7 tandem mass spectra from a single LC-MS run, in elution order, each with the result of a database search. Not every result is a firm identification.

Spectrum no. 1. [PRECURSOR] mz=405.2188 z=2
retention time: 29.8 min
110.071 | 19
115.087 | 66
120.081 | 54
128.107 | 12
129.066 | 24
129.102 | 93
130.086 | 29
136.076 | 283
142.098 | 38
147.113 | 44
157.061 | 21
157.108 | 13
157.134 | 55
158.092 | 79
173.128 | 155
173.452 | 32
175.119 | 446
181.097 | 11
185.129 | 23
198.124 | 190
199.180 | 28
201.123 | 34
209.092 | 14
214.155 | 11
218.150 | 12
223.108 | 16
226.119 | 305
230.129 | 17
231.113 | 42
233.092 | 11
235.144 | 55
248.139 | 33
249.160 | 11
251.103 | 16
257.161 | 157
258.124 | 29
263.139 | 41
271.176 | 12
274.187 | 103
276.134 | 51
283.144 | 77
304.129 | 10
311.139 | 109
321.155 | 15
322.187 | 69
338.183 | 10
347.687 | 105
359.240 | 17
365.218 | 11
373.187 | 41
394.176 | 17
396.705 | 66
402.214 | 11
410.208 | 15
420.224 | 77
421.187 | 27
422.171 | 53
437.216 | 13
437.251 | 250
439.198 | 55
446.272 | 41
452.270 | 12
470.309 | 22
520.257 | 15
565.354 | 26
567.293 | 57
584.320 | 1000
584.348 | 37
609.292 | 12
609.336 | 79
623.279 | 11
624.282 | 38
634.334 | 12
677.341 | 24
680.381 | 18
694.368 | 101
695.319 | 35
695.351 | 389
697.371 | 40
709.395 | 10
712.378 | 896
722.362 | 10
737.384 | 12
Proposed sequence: not identified

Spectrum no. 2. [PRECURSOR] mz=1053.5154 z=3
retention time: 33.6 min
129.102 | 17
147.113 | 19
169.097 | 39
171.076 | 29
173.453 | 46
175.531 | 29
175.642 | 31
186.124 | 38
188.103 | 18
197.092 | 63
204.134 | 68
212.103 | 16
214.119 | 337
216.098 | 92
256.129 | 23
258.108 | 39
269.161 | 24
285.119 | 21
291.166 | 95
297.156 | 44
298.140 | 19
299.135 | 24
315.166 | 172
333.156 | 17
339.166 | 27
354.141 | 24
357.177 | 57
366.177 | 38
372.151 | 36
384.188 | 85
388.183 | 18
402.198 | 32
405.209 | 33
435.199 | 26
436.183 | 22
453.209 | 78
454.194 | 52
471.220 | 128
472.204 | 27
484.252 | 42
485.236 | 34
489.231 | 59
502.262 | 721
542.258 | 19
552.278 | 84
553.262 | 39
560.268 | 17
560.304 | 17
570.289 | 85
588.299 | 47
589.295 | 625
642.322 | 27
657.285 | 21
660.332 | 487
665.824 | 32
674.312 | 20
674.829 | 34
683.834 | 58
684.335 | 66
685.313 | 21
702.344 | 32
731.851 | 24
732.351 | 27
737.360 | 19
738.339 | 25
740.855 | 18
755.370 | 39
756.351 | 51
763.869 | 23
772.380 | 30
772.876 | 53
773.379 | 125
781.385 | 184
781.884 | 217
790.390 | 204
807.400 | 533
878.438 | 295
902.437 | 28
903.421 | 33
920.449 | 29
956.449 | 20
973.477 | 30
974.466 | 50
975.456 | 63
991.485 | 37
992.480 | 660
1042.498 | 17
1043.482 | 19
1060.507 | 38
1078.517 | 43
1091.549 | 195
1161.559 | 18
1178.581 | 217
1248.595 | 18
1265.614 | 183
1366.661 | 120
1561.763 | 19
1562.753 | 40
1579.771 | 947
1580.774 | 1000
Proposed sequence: unassigned

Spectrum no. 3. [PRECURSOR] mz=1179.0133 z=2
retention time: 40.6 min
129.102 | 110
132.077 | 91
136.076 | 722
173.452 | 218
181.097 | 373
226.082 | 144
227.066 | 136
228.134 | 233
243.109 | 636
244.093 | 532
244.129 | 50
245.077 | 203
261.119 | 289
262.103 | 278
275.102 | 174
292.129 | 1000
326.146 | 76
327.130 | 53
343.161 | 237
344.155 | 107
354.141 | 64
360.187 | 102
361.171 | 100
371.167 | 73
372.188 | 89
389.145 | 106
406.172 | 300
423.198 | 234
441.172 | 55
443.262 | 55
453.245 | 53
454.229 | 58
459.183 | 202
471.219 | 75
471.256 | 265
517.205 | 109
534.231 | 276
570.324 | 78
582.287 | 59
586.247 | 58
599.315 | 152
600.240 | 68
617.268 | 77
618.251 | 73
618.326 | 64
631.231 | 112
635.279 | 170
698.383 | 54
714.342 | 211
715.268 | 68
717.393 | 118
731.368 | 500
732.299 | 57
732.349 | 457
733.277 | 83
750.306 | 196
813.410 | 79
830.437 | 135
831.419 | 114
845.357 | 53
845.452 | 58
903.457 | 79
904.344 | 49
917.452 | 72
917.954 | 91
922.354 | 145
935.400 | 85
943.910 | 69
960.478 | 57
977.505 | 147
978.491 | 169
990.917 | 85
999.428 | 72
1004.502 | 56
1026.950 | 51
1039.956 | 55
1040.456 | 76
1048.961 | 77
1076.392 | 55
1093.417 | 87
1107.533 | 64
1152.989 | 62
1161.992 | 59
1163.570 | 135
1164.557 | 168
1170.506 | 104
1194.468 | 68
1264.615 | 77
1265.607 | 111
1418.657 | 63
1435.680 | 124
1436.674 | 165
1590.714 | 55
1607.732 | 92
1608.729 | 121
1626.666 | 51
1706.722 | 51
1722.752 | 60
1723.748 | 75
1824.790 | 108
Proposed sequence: no reliable match

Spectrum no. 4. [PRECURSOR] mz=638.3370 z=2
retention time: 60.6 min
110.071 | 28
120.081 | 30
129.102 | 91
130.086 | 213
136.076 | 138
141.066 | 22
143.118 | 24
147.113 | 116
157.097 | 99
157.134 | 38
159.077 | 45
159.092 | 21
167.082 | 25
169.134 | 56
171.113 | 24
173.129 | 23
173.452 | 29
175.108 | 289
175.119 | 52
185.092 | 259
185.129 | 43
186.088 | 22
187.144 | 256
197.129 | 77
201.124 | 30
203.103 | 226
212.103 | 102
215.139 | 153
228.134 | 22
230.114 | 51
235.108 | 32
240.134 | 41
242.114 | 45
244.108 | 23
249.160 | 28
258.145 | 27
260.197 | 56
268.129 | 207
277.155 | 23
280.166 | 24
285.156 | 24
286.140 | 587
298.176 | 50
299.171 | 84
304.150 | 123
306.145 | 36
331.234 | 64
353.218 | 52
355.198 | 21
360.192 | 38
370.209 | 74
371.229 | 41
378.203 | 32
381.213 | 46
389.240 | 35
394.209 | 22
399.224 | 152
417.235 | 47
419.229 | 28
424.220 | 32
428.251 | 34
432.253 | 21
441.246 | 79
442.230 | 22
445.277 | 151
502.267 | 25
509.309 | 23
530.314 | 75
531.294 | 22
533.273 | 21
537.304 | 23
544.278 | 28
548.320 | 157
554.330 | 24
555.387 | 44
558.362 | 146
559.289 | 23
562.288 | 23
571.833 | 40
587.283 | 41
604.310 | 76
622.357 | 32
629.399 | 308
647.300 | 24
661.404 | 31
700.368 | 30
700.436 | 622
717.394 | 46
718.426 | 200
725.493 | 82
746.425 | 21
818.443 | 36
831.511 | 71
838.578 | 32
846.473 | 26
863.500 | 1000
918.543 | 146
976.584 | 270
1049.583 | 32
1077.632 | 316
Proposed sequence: unknown

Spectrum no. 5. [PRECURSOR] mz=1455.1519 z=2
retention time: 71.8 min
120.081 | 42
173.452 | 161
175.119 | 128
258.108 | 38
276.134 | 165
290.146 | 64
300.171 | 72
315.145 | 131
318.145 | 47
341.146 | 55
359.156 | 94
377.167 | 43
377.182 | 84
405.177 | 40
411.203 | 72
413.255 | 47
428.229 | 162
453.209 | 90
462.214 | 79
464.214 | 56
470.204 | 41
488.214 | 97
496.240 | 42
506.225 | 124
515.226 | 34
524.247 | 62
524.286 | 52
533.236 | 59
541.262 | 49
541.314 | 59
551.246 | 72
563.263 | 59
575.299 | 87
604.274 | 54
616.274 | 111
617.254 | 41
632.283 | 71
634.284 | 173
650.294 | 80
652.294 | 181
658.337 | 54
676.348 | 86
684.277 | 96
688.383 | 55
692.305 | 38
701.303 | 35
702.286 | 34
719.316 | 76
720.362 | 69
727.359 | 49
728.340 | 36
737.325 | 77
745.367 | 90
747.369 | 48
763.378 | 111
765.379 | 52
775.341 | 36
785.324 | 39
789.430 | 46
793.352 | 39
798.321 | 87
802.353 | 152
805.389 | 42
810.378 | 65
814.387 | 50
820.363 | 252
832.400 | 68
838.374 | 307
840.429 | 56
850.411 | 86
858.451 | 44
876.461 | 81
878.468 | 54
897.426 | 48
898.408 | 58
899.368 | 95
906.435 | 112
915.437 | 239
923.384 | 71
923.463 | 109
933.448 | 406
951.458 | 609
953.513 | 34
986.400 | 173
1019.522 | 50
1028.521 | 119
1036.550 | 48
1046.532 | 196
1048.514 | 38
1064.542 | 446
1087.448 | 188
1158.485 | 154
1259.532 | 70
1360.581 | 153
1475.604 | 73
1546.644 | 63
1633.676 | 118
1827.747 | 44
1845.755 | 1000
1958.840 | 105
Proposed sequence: unidentified

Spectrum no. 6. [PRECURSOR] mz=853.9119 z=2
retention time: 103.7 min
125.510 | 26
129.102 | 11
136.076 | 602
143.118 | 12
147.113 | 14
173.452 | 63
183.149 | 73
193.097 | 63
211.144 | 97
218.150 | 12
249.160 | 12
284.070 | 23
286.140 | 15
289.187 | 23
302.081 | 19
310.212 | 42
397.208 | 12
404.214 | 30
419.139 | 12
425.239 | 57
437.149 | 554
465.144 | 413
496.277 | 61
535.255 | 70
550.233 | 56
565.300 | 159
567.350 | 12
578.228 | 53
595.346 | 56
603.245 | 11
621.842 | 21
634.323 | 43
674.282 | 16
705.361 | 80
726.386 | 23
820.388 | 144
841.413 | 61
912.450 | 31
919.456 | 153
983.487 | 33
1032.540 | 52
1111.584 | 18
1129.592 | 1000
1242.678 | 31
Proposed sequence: no reliable match

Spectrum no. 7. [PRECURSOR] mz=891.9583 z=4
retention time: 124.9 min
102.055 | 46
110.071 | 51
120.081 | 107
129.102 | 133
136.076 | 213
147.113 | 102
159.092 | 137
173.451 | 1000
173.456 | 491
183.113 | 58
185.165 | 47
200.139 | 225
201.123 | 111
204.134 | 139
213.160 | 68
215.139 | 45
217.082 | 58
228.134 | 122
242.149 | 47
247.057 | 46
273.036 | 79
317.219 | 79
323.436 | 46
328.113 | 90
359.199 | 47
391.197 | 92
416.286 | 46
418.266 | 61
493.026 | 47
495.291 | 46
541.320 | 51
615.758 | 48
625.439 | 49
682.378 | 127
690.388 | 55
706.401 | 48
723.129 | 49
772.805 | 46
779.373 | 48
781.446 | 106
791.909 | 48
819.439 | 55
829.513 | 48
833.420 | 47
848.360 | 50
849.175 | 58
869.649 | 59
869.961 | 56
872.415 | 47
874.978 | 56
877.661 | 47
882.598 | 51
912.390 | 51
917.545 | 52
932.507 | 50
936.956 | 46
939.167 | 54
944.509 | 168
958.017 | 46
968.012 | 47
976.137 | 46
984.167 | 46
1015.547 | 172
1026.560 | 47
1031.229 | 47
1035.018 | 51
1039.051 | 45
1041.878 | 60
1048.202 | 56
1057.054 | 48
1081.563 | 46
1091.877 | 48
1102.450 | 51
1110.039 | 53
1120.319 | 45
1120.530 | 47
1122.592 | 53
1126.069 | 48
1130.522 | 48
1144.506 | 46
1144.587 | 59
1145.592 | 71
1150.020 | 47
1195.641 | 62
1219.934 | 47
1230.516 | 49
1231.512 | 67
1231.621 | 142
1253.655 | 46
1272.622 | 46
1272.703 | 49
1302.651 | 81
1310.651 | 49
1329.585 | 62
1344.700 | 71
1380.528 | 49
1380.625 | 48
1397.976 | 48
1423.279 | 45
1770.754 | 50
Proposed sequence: no reliable match

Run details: Species listed for the study: Sulfurospirillum multivorans and Sulfurospirillum cavolei NBRC 109482. Experimental condition: material: cells; extract: crude extract, short SDS gel cleanup. Cleavage enzyme: trypsin. Tandem mass spectra were obtained on Orbitrap Fusion by means of HCD fragmentation.